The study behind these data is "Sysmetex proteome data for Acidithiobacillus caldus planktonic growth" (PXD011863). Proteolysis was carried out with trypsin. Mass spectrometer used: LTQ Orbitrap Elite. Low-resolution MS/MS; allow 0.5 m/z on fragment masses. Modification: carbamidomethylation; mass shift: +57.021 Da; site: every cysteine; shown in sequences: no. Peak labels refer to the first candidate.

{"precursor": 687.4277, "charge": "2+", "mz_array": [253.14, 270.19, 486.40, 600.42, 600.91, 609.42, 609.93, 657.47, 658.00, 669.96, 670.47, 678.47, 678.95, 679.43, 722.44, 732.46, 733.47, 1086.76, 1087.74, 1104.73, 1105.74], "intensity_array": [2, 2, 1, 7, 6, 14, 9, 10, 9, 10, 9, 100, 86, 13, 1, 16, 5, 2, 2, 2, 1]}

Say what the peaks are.
486.40 y4, 1104.73 y9, 732.46 b6, 253.14 b2-NH3, 600.42 b5-NH3, 678.47 prec-H2O^2, 733.47 b6 M+1, 1105.74 y9 M+1

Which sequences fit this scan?
LRPLHDRVVIR (confident)

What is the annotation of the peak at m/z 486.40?
The ion at m/z 486.40 is y4, corresponding to the last 4 residues (VVIR), charge 1+.

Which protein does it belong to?
Co-chaperonin GroES (groES, A0A1E7YR33), residues 3 to 13.

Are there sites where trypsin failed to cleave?
Uncut after R7; total 1.